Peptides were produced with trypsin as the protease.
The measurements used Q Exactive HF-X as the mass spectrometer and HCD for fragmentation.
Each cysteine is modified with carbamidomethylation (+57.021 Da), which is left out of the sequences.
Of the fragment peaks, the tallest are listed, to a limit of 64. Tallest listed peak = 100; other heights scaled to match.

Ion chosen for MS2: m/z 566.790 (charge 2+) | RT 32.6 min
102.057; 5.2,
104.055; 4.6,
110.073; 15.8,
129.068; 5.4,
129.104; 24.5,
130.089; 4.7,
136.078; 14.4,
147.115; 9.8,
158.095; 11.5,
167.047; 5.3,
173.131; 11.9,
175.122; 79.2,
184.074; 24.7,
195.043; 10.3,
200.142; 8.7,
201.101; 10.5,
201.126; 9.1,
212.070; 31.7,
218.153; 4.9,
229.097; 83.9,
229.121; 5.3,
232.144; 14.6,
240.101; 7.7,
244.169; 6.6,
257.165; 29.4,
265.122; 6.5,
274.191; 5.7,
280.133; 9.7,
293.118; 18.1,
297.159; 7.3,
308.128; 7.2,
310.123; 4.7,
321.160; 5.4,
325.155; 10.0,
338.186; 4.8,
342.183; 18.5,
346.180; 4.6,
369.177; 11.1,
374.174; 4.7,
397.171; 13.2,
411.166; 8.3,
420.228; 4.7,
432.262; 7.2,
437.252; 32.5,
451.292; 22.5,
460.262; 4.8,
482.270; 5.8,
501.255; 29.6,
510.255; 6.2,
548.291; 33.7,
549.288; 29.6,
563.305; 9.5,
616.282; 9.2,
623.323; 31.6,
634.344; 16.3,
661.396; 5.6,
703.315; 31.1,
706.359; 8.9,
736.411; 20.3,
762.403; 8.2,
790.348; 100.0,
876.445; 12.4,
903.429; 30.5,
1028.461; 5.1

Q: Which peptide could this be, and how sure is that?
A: MGAHIYVEGR, 99%

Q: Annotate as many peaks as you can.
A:
* 175.122 = y1
* 232.144 = y2
* 460.262 = y4
* 623.323 = y5
* 736.411 = y6
* 397.171 = b4
* 510.255 = b5
* 158.095 = y1-NH3
* 369.177 = a4
* 102.057 = imm E
* 104.055 = imm M
* 110.073 = imm H
* 136.078 = imm Y
Apparently also in the isolation window: NNISSDYYR [z=2] - b2 229.097, y2 338.186, b3 342.183, y3 501.255, y4 616.282, y5 703.315, y6 790.348, y7 903.429